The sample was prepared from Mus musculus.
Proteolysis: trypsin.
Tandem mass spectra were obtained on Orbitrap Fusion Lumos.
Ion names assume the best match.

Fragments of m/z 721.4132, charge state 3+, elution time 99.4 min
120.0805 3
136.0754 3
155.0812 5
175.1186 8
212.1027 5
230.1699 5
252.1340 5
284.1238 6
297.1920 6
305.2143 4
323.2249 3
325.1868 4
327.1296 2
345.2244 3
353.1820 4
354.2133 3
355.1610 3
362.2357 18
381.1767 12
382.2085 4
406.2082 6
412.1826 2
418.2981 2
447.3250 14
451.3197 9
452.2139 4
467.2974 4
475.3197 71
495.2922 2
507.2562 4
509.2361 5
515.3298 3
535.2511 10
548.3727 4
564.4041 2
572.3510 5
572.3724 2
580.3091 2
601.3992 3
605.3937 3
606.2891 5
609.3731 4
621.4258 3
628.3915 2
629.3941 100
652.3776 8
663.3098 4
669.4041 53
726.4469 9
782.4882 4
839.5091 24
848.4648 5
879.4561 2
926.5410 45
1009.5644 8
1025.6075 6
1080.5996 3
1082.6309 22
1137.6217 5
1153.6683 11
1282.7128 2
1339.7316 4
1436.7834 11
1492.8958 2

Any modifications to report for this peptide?
Yes, the peptide bears a TMTpro tag on the N-terminus.

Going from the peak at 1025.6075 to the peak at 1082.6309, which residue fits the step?
The residue mass of glycine (G) is 57.0215, which matches the gap of 57.0234.

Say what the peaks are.
175.1186: y1 +R
345.2244: y3 +GL
515.3298: y5 +GI
572.3510: y6 +G
669.4041: y7 +P
782.4882: y8 +L
839.5091: y9 +G
926.5410: y10 +S
1025.6075: y11 +V
1082.6309: y12 +G
1153.6683: y13 +A
1282.7128: y14 +E
1339.7316: y15 +G
1436.7834: y16 +P
362.2357: b1 +(+304.21)-G
475.3197: b2 +L
572.3724: b3 +P
629.3941: b4 +G
726.4469: b5 +P
1009.5644: b8 +PGE
1080.5996: b9 +A
1137.6217: b10 +G
652.3776: y7-NH3
447.3250: a2
601.3992: a4
155.0812: int. PG
212.1027: int. PGG
252.1340: int. PGP
284.1238: int. PGE
325.1868: int. GLPG
355.1610: int. PGEA
381.1767: int. PPGE
382.2085: int. PGGIG
406.2082: int. PGPPG
412.1826: int. PGEAG
452.2139: int. PPGEA
495.2922: int. PGGIGL
509.2361: int. PPGEAG
535.2511: int. PGPPGE
305.2143: cleaved tag

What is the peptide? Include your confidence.
(+304.21)-GLPGPPGEAGVSGLPGGIGLR
Probability: 99%
Other possibilities: none in contention

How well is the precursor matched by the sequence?
Using the theoretical m/z of 721.4133, one obtains an error of -0.1 ppm.

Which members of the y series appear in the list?
y1, y3, y5, y6, y7, y8, y9, y10, y11, y12, y13, y14, y15 and y16.

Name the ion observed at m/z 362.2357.
Ion b1 is the peak at m/z 362.2357: the first residue (G), charge 1+.

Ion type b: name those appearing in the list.
b1, b2, b3, b4, b5, b8, b9 and b10.